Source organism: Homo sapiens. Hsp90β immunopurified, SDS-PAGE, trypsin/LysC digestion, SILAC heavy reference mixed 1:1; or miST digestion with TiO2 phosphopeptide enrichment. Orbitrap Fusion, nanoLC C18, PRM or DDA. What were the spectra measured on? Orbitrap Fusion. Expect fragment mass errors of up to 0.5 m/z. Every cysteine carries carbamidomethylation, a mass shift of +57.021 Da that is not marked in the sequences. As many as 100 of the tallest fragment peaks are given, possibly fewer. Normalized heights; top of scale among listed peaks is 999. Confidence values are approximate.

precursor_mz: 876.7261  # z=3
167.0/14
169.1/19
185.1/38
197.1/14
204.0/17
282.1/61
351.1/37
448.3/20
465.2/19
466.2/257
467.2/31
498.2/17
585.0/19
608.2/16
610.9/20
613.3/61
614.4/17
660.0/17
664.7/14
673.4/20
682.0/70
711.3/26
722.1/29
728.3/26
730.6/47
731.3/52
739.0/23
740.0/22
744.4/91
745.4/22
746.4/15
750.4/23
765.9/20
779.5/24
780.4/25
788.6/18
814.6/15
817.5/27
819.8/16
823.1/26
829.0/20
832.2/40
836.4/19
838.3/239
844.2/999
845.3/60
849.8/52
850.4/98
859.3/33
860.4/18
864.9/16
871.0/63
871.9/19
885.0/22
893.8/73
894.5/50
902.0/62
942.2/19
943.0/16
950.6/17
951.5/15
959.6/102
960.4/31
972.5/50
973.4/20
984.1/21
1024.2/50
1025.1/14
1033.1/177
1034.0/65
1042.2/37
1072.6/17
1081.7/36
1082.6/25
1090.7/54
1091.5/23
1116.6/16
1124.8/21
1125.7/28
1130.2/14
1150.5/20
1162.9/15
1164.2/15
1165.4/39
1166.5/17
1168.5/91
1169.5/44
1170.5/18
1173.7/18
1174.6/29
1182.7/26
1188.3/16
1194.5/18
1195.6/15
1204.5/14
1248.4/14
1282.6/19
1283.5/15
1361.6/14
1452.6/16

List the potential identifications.
R(+10.01)DS(+79.97)FDDR(+10.01)GPSLNPVLDYDHGSR(+10.01) (0.99)

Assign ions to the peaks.
- 185.1: y(1)
- 282.1: b(2)
- 351.1: b(3)-H3PO4
- 466.2: y(4)
- 467.2: y(4) isotope
- 613.3: b(5)-H3PO4
- 614.4: b(5)-H3PO4 isotope
- 682.0: b(12)-H3PO4++
- 711.3: b(5)
- 728.3: b(6)-H3PO4
- 730.6: b(13)-H3PO4++
- 744.4: y(6)
- 745.4: y(6) isotope
- 779.5: b(13)++
- 829.0: b(14)++
- 844.2: parent-H3PO4+++
- 859.3: y(7)
- 860.4: y(7) isotope
- 902.0: y(16)++
- 959.6: y(17)++
- 972.5: y(8)
- 973.4: y(8) isotope
- 1033.1: b(18)-H3PO4++
- 1090.7: y(19)++
- 1168.5: y(10)
- 1169.5: y(10) isotope
- 1182.7: y(21)-H3PO4++
- 1282.6: y(11)
- 1283.5: y(11) isotope

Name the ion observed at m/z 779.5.
The ion observed at m/z 779.5 is b(13)++. It represents the first 13 residues (RDSFDDRGPSLNP), charge 2+.

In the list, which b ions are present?
b2, b5, b13 and b14.

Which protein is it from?
Matrin-3 (MATR3, P43243), residues 186 to 207.

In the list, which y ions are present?
y1, y4, y6, y7, y8, y10, y11, y16, y17 and y19.